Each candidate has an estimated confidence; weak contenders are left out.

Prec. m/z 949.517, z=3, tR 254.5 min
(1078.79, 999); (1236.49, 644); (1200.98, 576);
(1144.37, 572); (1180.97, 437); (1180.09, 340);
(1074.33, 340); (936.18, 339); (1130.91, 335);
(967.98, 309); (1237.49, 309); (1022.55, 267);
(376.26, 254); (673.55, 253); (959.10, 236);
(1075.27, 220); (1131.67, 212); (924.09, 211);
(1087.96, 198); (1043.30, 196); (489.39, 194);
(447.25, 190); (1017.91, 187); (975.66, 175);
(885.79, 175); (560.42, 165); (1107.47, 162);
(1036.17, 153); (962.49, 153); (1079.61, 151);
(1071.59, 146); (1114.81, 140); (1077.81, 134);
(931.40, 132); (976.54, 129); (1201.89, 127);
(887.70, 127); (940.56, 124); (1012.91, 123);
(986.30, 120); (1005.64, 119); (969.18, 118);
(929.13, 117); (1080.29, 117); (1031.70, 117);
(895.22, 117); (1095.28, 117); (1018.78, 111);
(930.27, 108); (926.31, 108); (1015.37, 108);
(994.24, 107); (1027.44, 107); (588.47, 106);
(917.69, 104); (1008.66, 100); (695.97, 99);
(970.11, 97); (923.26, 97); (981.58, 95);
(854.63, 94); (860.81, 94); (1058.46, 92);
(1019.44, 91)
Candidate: (tmt)-QLM(ox)DNEVLMAFTSYATIILAK(tmt), probable
Elemental formula: C123[13C]8H214N26[15N]2O37S2; Calculated monoisotopic mass: 2845.5375 Da; Share of listed intensity explained: 34%; Bond coverage: 7 of 20; Protein: Microsomal glutathione S-transferase 1 (Mgst1, P08011); Neutral mass: 2845.529 Da; Order not fixed by the main ion series: Q1-E6, V7-A10, F11-A15, T16-I17
Assigned peaks:
  1078.79 b(17)-18^2
  1236.49 b(20)^2
  1200.98 b(19)^2
  1144.37 b(18)^2
  936.18 y(15)^2
  376.26 y(1)
  673.55 y(4)
  447.25 y(2)
  560.42 y(3)
  887.70 y(6)
  695.97 b(10)^2
  854.63 b(13)-18^2
  1058.46 b(7)-17

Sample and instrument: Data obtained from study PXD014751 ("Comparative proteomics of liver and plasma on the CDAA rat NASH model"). The sample was obtained from Rattus norvegicus. The sample: strain: Han Wistar (RjHan:WI); time: 12 weeks on diet; diet: CDAA and CSAA animals mixed in one TMT plex. Digested with trypsin. For these measurements the instrument was Orbitrap Fusion Lumos and fragmentation was done by CID. Fragments were measured at unit resolution, so match them within 0.5 m/z.